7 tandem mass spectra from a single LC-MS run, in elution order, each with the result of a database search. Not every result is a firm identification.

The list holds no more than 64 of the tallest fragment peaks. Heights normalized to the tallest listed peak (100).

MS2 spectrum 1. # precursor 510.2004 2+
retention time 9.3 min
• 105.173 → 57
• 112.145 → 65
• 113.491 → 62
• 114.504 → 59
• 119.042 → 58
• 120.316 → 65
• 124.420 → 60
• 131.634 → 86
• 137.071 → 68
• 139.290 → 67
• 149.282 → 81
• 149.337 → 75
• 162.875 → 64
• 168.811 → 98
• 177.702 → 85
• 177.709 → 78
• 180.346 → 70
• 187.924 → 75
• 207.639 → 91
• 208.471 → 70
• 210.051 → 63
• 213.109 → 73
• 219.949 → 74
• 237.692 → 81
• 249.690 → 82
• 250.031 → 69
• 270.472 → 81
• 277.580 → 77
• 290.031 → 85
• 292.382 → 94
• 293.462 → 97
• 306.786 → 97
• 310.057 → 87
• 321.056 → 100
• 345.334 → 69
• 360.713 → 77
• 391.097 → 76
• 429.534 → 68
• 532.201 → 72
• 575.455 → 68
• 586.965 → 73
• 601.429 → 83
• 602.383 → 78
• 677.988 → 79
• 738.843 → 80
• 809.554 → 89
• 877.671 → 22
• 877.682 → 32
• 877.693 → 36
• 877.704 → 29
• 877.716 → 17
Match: unassigned

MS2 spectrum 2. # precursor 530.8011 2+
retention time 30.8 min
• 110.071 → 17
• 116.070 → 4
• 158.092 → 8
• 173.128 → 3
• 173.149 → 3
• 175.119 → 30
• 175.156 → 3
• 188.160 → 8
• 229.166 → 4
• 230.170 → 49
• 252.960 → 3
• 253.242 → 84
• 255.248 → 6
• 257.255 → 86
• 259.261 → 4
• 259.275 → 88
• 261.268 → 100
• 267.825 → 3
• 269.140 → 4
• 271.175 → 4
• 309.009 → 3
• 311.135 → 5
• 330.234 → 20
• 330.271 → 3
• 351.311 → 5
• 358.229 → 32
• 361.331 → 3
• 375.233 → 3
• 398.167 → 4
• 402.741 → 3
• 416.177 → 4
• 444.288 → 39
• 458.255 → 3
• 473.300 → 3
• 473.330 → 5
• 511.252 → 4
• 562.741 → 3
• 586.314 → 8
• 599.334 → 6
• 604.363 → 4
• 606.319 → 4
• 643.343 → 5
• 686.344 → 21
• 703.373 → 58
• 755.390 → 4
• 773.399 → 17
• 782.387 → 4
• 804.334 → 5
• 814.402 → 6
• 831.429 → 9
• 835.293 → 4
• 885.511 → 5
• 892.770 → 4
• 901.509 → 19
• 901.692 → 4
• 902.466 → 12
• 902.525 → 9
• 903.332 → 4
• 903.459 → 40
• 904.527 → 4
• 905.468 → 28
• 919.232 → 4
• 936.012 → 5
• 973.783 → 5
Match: [TMT6plex]-QPGSSSIR (good)
Chemical formula: C41[13C]4H78N13[15N]O15 | Error: +0.1 ppm | Matched intensity: 27% | Taxon: Mytilus galloprovincialis | Order not shown by the fragments: G3-S4
Annotation:
• 110.071 → 17 ?
• 116.070 → 4 ?
• 158.092 → 8 y1-NH3
• 173.128 → 3 ?
• 173.149 → 3 ?
• 175.119 → 30 y1
• 175.156 → 3 ?
• 188.160 → 8 ?
• 229.166 → 4 ?
• 230.170 → 49 intact tag
• 252.960 → 3 ?
• 253.242 → 84 ?
• 255.248 → 6 ?
• 257.255 → 86 ?
• 259.261 → 4 ?
• 259.275 → 88 ?
• 261.268 → 100 ?
• 267.825 → 3 ?
• 269.140 → 4 ?
• 271.175 → 4 y2-NH3
• 309.009 → 3 ?
• 311.135 → 5 ?
• 330.234 → 20 a1
• 330.271 → 3 ?
• 351.311 → 5 ?
• 358.229 → 32 b1
• 361.331 → 3 ?
• 375.233 → 3 y3
• 398.167 → 4 ?
• 402.741 → 3 ?
• 416.177 → 4 internal PGSSS
• 444.288 → 39 ?
• 458.255 → 3 ?
• 473.300 → 3 ?
• 473.330 → 5 ?
• 511.252 → 4 ?
• 562.741 → 3 ?
• 586.314 → 8 ?
• 599.334 → 6 b4
• 604.363 → 4 ?
• 606.319 → 4 y6
• 643.343 → 5 ?
• 686.344 → 21 y7-NH3
• 703.373 → 58 y7
• 755.390 → 4 b6-H2O
• 773.399 → 17 b6
• 782.387 → 4 ?
• 804.334 → 5 ?
• 814.402 → 6 ?
• 831.429 → 9 ?
• 835.293 → 4 ?
• 885.511 → 5 ?
• 892.770 → 4 ?
• 901.509 → 19 ?
• 901.692 → 4 ?
• 902.466 → 12 ?
• 902.525 → 9 ?
• 903.332 → 4 ?
• 903.459 → 40 ?
• 904.527 → 4 ?
• 905.468 → 28 ?
• 919.232 → 4 ?
• 936.012 → 5 ?
• 973.783 → 5 ?

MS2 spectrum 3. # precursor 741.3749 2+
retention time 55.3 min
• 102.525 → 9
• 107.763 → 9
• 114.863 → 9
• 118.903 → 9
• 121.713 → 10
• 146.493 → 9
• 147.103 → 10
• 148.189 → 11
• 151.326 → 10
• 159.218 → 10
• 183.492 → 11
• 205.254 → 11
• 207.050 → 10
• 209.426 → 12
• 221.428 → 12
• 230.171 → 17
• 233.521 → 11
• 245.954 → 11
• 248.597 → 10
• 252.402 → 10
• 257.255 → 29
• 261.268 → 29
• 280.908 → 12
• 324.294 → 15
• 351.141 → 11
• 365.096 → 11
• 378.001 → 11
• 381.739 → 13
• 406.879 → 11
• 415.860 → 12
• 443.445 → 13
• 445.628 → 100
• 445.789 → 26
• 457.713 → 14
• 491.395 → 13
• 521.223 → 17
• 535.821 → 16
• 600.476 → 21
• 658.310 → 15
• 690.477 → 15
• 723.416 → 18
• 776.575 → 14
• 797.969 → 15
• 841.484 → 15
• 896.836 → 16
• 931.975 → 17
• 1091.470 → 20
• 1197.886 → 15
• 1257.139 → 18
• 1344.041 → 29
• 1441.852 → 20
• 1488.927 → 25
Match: none found

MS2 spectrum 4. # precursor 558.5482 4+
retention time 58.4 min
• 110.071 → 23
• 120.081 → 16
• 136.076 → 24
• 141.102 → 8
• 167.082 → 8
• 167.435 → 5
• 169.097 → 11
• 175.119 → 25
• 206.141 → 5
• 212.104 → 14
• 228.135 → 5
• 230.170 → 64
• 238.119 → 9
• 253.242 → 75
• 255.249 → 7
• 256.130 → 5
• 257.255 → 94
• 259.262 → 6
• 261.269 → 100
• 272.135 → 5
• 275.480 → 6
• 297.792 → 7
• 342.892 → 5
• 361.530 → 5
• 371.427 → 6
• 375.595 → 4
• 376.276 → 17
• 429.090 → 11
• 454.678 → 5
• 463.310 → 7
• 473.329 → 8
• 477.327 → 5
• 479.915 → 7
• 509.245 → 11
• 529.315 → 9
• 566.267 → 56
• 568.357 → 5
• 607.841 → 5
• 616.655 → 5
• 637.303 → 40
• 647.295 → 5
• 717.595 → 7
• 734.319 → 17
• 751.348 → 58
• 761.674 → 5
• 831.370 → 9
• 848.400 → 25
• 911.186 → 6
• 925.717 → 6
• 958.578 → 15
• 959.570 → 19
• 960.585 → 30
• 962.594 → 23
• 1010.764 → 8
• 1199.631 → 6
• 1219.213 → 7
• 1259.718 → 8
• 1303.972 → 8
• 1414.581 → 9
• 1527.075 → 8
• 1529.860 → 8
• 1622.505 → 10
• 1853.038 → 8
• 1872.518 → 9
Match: [TMT6plex]-HK[TMT6plex]GEFAPASPNAGGYNR (good)
Chemical formula: C93[13C]8H153N27[15N]2O28 | Error: -0.5 ppm | Matched intensity: 38% | Taxon: Mytilus galloprovincialis | Order not shown by the fragments: H1-F5, A6-S9, G14-N16
Annotation:
• 110.071 → 23 Imm-H
• 120.081 → 16 Imm-F
• 136.076 → 24 Imm-Y
• 141.102 → 8 ?
• 167.082 → 8 ?
• 167.435 → 5 ?
• 169.097 → 11 ?
• 175.119 → 25 y1
• 206.141 → 5 ?
• 212.104 → 14 ?
• 228.135 → 5 ?
• 230.170 → 64 intact tag
• 238.119 → 9 internal PAS-H2O
• 253.242 → 75 ?
• 255.249 → 7 ?
• 256.130 → 5 internal PAS
• 257.255 → 94 ?
• 259.262 → 6 ?
• 261.269 → 100 ?
• 272.135 → 5 y2-NH3
• 275.480 → 6 ?
• 297.792 → 7 ?
• 342.892 → 5 ?
• 361.530 → 5 ?
• 371.427 → 6 ?
• 375.595 → 4 ?
• 376.276 → 17 ?
• 429.090 → 11 ?
• 454.678 → 5 ?
• 463.310 → 7 ?
• 473.329 → 8 ?
• 477.327 → 5 ?
• 479.915 → 7 ?
• 509.245 → 11 y4
• 529.315 → 9 b5(2+)
• 566.267 → 56 y5
• 568.357 → 5 ?
• 607.841 → 5 ?
• 616.655 → 5 ?
• 637.303 → 40 y6
• 647.295 → 5 ?
• 717.595 → 7 ?
• 734.319 → 17 y7-NH3
• 751.348 → 58 y7
• 761.674 → 5 ?
• 831.370 → 9 y8-NH3
• 848.400 → 25 y8
• 911.186 → 6 ?
• 925.717 → 6 ?
• 958.578 → 15 ?
• 959.570 → 19 ?
• 960.585 → 30 ?
• 962.594 → 23 ?
• 1010.764 → 8 ?
• 1199.631 → 6 ?
• 1219.213 → 7 ?
• 1259.718 → 8 ?
• 1303.972 → 8 ?
• 1414.581 → 9 ?
• 1527.075 → 8 ?
• 1529.860 → 8 ?
• 1622.505 → 10 ?
• 1853.038 → 8 ?
• 1872.518 → 9 ?

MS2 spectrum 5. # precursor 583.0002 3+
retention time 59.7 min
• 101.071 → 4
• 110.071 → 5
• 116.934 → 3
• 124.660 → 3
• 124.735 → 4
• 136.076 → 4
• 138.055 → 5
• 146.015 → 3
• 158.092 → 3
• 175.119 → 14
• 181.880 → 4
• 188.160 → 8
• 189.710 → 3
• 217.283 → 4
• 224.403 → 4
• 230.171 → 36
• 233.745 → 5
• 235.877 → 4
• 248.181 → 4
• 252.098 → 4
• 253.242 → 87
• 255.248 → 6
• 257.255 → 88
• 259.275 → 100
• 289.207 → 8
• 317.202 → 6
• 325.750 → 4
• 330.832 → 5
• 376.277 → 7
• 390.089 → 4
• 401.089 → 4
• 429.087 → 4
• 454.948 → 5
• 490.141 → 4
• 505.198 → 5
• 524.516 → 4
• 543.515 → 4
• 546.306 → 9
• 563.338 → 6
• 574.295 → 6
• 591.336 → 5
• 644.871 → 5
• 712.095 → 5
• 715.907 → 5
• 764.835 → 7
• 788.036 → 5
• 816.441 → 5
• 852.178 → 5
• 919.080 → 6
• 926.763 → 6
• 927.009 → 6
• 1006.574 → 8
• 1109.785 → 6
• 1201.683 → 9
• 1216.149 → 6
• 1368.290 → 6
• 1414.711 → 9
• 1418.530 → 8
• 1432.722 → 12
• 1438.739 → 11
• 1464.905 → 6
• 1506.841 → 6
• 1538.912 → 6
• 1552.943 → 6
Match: [TMT6plex]-SSAAQAAK[TMT6plex]EAAQR (tentative)
Annotation:
• 101.071 → 4 Imm-Q
• 110.071 → 5 ?
• 116.934 → 3 ?
• 124.660 → 3 ?
• 124.735 → 4 ?
• 136.076 → 4 ?
• 138.055 → 5 ?
• 146.015 → 3 ?
• 158.092 → 3 y1-NH3
• 175.119 → 14 y1
• 181.880 → 4 ?
• 188.160 → 8 ?
• 189.710 → 3 ?
• 217.283 → 4 ?
• 224.403 → 4 ?
• 230.171 → 36 intact tag
• 233.745 → 5 ?
• 235.877 → 4 ?
• 248.181 → 4 ?
• 252.098 → 4 ?
• 253.242 → 87 ?
• 255.248 → 6 ?
• 257.255 → 88 ?
• 259.275 → 100 ?
• 289.207 → 8 a1
• 317.202 → 6 b1
• 325.750 → 4 ?
• 330.832 → 5 ?
• 376.277 → 7 ?
• 390.089 → 4 ?
• 401.089 → 4 ?
• 429.087 → 4 ?
• 454.948 → 5 ?
• 490.141 → 4 ?
• 505.198 → 5 ?
• 524.516 → 4 ?
• 543.515 → 4 ?
• 546.306 → 9 b4
• 563.338 → 6 ?
• 574.295 → 6 y5
• 591.336 → 5 ?
• 644.871 → 5 ?
• 712.095 → 5 ?
• 715.907 → 5 y12(2+)
• 764.835 → 7 ?
• 788.036 → 5 ?
• 816.441 → 5 b7
• 852.178 → 5 ?
• 919.080 → 6 ?
• 926.763 → 6 ?
• 927.009 → 6 ?
• 1006.574 → 8 ?
• 1109.785 → 6 ?
• 1201.683 → 9 y9
• 1216.149 → 6 ?
• 1368.290 → 6 ?
• 1414.711 → 9 ?
• 1418.530 → 8 ?
• 1432.722 → 12 ?
• 1438.739 → 11 ?
• 1464.905 → 6 ?
• 1506.841 → 6 ?
• 1538.912 → 6 ?
• 1552.943 → 6 ?

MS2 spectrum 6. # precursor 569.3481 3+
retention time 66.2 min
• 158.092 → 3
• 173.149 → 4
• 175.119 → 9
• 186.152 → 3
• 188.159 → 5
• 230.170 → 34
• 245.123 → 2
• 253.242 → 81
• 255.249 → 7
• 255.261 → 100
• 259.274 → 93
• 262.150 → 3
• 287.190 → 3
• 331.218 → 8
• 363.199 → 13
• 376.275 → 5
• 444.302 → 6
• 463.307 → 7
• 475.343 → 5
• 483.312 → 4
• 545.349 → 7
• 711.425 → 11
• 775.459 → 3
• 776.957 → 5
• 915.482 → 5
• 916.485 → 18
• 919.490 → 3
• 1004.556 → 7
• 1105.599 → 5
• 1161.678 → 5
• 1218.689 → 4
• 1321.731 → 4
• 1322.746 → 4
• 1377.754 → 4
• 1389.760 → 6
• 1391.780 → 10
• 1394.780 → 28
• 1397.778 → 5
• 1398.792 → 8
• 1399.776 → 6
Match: [TMT6plex]-TITPEK[TMT6plex]DSK[TMT6plex] (fair)
Annotation:
• 158.092 → 3 ?
• 173.149 → 4 ?
• 175.119 → 9 ?
• 186.152 → 3 ?
• 188.159 → 5 ?
• 230.170 → 34 intact tag
• 245.123 → 2 ?
• 253.242 → 81 ?
• 255.249 → 7 ?
• 255.261 → 100 ?
• 259.274 → 93 ?
• 262.150 → 3 ?
• 287.190 → 3 ?
• 331.218 → 8 b1
• 363.199 → 13 ?
• 376.275 → 5 y1
• 444.302 → 6 b2
• 463.307 → 7 y2
• 475.343 → 5 ?
• 483.312 → 4 ?
• 545.349 → 7 b3
• 711.425 → 11 ?
• 775.459 → 3 ?
• 776.957 → 5 ?
• 915.482 → 5 ?
• 916.485 → 18 ?
• 919.490 → 3 ?
• 1004.556 → 7 ?
• 1105.599 → 5 ?
• 1161.678 → 5 y6
• 1218.689 → 4 ?
• 1321.731 → 4 ?
• 1322.746 → 4 ?
• 1377.754 → 4 ?
• 1389.760 → 6 ?
• 1391.780 → 10 ?
• 1394.780 → 28 ?
• 1397.778 → 5 ?
• 1398.792 → 8 ?
• 1399.776 → 6 ?

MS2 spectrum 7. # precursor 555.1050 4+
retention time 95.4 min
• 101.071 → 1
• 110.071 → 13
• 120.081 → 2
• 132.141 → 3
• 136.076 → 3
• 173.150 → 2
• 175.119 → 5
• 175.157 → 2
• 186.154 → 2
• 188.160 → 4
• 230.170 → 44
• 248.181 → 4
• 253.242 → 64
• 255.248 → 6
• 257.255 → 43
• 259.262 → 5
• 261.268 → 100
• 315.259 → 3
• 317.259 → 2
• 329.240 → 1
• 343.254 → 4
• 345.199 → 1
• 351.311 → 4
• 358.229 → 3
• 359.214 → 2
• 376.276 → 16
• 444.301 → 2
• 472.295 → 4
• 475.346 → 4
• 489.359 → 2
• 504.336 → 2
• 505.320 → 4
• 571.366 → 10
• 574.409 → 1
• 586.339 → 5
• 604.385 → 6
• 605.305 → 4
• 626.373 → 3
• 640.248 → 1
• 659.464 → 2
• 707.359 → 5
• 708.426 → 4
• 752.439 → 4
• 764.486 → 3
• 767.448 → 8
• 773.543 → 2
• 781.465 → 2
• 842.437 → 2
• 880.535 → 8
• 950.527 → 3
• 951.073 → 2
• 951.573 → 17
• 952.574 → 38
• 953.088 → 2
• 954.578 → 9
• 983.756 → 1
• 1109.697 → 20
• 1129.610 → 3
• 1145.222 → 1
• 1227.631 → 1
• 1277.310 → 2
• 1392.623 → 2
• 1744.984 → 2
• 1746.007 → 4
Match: [TMT6plex]-QIDK[TMT6plex]EVDK[TMT6plex]VVK[TMT6plex] (good)
Chemical formula: C89[13C]16H181N19[15N]4O27 | Error: -0.3 ppm | Matched intensity: 15% | Taxon: Mytilus galloprovincialis | Order not shown by the fragments: I2-D3, E5-K8
Annotation:
• 101.071 → 1 Imm-Q
• 110.071 → 13 ?
• 120.081 → 2 ?
• 132.141 → 3 ?
• 136.076 → 3 ?
• 173.150 → 2 ?
• 175.119 → 5 ?
• 175.157 → 2 ?
• 186.154 → 2 ?
• 188.160 → 4 ?
• 230.170 → 44 intact tag
• 248.181 → 4 ?
• 253.242 → 64 ?
• 255.248 → 6 ?
• 257.255 → 43 ?
• 259.262 → 5 ?
• 261.268 → 100 ?
• 315.259 → 3 ?
• 317.259 → 2 ?
• 329.240 → 1 ?
• 343.254 → 4 ?
• 345.199 → 1 ?
• 351.311 → 4 ?
• 358.229 → 3 b1
• 359.214 → 2 ?
• 376.276 → 16 y1
• 444.301 → 2 ?
• 472.295 → 4 b4(2+)
• 475.346 → 4 y2
• 489.359 → 2 ?
• 504.336 → 2 ?
• 505.320 → 4 ?
• 571.366 → 10 ?
• 574.409 → 1 y3
• 586.339 → 5 b3
• 604.385 → 6 ?
• 605.305 → 4 ?
• 626.373 → 3 ?
• 640.248 → 1 ?
• 659.464 → 2 ?
• 707.359 → 5 ?
• 708.426 → 4 ?
• 752.439 → 4 ?
• 764.486 → 3 ?
• 767.448 → 8 ?
• 773.543 → 2 ?
• 781.465 → 2 ?
• 842.437 → 2 ?
• 880.535 → 8 ?
• 950.527 → 3 ?
• 951.073 → 2 ?
• 951.573 → 17 ?
• 952.574 → 38 ?
• 953.088 → 2 ?
• 954.578 → 9 ?
• 983.756 → 1 ?
• 1109.697 → 20 ?
• 1129.610 → 3 ?
• 1145.222 → 1 ?
• 1227.631 → 1 ?
• 1277.310 → 2 ?
• 1392.623 → 2 ?
• 1744.984 → 2 ?
• 1746.007 → 4 ?

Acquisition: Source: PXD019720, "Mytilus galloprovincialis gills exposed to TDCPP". The material is from Mytilus galloprovincialis. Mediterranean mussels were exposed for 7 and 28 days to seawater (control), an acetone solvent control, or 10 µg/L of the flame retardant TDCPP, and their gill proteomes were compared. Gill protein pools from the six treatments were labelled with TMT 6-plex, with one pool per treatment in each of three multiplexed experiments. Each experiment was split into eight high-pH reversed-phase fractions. The sample: run type: fraction series; material: gills; mixed conditions: control, solvent control (acetone) and TDCPP 10 µg/L at 7 and 28 days; extract: high pH reversed-phase peptide fraction; fraction: fraction 5. Proteins were cut into peptides with trypsin. Instrument: LTQ Orbitrap Elite.